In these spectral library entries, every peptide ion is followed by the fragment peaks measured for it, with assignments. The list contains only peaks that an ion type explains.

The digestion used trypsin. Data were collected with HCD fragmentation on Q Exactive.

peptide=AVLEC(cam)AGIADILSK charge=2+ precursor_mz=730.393
(1289.677;23.0) [y12]
(1176.593;43.4) [y11]
(1047.550;76.9) [y10]
(887.520;61.3) [y9]
(816.481;100.0) [y8]
(759.459;15.8) [y7]
(646.376;54.8) [y6]
(575.337;18.4) [y5]
(460.313;23.2) [y4]
(413.239;13.6) [b4]
(403.164;16.3) [int(LEC(cam))]
(347.228;22.1) [y3]
(284.196;29.6) [b3]
(243.134;33.3) [int(LE)]
(234.145;29.7) [y2]
(215.139;24.0) [int(LE-CO)]
(171.113;62.7) [b2]
(147.113;25.8) [y1]
(143.118;40.4) [a2]
(129.102;15.2) [y1-H2O]
ID confidence: confident

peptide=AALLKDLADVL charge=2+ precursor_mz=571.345
(1010.590;9.1) [b10]
(911.521;100.0) [b9]
(893.505;4.0) [b9-H2O]
(886.535;7.5) [y8]
(868.515;6.3) [y8-H2O]
(796.492;11.5) [b8]
(773.443;7.3) [y7]
(755.438;9.3) [y7-H2O]
(725.458;9.7) [b7]
(612.372;10.1) [b6]
(428.253;3.6) [int(KDLA)]
(369.251;6.9) [b4]
(341.256;3.2) [a4]
(256.166;25.5) [b3]
(231.171;12.7) [y2]
(227.176;2.6) [int(LL)]
(215.103;6.2) [int(DV)]
(199.181;3.4) [int(LL-CO)]
(187.108;9.6) [int(DV-CO)]
(143.082;9.4) [b2]
(132.102;23.9) [y1]
ID confidence: confident